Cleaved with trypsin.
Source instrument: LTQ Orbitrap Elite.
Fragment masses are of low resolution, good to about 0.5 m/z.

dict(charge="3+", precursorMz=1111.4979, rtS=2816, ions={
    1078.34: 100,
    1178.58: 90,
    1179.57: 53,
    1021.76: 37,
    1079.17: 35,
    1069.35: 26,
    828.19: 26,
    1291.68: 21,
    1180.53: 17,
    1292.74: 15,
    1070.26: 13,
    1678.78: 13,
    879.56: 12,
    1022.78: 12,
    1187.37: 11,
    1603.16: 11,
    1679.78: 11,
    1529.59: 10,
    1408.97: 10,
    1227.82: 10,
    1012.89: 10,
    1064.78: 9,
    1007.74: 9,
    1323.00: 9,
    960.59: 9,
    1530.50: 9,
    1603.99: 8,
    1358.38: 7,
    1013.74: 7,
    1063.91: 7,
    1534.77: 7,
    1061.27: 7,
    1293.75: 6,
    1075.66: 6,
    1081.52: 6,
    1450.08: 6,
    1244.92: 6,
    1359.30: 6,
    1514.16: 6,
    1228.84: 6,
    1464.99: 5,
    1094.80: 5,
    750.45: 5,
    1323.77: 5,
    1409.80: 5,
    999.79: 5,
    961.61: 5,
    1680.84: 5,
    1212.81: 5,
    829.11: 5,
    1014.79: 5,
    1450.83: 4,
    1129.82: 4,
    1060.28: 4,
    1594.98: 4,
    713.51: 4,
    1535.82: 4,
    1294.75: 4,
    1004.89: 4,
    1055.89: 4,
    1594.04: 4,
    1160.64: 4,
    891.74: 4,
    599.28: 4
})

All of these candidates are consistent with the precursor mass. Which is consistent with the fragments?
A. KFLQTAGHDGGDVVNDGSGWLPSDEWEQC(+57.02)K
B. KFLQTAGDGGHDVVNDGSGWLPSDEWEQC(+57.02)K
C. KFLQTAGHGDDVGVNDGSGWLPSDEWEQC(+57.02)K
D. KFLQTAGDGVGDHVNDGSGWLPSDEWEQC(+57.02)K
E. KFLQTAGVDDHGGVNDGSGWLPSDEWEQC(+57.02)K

Choose E, KFLQTAGVDDHGGVNDGSGWLPSDEWEQC(+57.02)K.

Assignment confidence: 0.99
Peak labels:
- y5, 750.45
- b16++, 828.19
- y6, 879.56
- b9, 960.59
- b9 isotope, 961.61
- b20-H2O++ or b20-NH3++, 1012.89
- b20++, 1021.76
- y19++, 1061.27
- b10, 1075.66
- b21++, 1078.34
- y8, 1081.52
- y20++, 1129.82
- y9-H2O, 1160.64
- y9, 1178.58
- y9 isotope, 1179.57
- y21++, 1187.37
- b11, 1212.81
- b24++, 1227.82
- y10, 1291.68
- y10 isotope, 1292.74
- y24++, 1323.00
- y25++, 1358.38
- y26++, 1408.97
- y28++, 1529.59
- y12, 1534.77
- y12 isotope, 1535.82
- y29++, 1603.16
- y14, 1678.78
- y14 isotope, 1679.78